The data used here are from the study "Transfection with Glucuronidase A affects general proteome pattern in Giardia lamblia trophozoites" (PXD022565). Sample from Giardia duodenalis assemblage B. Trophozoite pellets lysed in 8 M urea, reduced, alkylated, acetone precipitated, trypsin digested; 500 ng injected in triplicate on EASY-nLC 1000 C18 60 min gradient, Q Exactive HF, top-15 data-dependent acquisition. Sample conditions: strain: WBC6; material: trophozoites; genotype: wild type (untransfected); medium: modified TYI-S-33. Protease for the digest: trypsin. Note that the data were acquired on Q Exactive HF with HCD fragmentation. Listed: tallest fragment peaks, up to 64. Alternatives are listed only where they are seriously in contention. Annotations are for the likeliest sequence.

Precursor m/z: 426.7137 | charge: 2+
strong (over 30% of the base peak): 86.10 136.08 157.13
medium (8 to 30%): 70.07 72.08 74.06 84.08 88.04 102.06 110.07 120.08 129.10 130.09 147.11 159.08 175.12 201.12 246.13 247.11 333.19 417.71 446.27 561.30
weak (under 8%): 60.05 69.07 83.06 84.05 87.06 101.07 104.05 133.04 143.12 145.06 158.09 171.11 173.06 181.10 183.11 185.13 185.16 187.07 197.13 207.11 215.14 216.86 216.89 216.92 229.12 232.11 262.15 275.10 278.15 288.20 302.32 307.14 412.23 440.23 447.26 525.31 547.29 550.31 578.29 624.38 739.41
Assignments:
60.05 imm. S
84.05 imm. Q-NH3
86.10 imm. L/I
88.04 imm. D
101.07 a1
136.08 imm. Y
158.09 y1-NH3
175.12 y1
262.15 y2
275.10 b2-NH3
333.19 y3
417.71 precursor-H2O^2
446.27 y4
561.30 y5
Proposed peptide: QYDLASR
Match confidence: 0.99
Elemental formula: C36H57N11O13 | Precursor mass error: -1.0 ppm | Explained intensity: 40% | Backbone bonds with an ion: 5 of 6 | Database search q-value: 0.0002 | Protein: Translation initiation factor beta propellor-like domain-containing protein (QR46_0692, A0A132NYV1) | Residues the ladder does not order: Q1-Y2